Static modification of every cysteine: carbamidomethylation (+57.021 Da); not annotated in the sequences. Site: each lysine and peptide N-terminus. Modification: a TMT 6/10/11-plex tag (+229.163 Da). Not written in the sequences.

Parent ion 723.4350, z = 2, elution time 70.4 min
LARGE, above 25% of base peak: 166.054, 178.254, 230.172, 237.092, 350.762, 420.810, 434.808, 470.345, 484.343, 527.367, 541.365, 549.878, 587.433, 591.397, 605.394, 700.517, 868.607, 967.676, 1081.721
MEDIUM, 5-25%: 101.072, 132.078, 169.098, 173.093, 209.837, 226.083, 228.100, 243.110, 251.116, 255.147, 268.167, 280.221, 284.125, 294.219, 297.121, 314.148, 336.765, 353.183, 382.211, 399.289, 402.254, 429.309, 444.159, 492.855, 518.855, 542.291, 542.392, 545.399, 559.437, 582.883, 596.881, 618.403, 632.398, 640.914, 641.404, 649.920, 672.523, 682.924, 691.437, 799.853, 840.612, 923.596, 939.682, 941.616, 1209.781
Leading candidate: KLPAVNQAM(+15.99)
Estimated probability: 99%
Bonds covered: 7 of 8; Protein: L-serine deaminase (Dhaf_3836, B8FS64); Organism: Desulfitobacterium hafniense; Observed mass: 1444.855 Da
Labelled peaks: {"y1": 166.054, "y2": 237.092, "b1": 587.433, "b2": 700.517, "b4": 868.607, "b4(2+)": 434.808, "b5": 967.676, "b5(2+)": 484.343, "b6": 1081.721, "b6(2+)": 541.365, "b7": 1209.781, "b7(2+)": 605.394, "b8(2+)": 640.914, "y2-CH4SO": 173.093, "b7-NH3(2+)": 596.881, "b8-NH3(2+)": 632.398, "a1": 559.437, "a2": 672.523, "a4": 840.612, "a5": 939.682, "precursor-CH4SO(2+)": 691.437, "internal PA": 169.098, "internal NQ": 243.110, "internal PAV": 268.167, "internal NQA": 314.148, "internal PAVN": 382.211, "Imm-Q": 101.072, "intact tag": 230.172}

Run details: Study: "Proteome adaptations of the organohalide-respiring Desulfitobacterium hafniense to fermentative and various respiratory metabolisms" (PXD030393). Sample origin: Desulfitobacterium hafniense DCB-2. The sample: strain: DCB-2; material: cells; extract: OFF-Gel peptide fraction; fraction: 11. Proteins were subjected to digestion with trypsin. The measurements used Orbitrap Fusion Lumos as the mass spectrometer and HCD for fragmentation.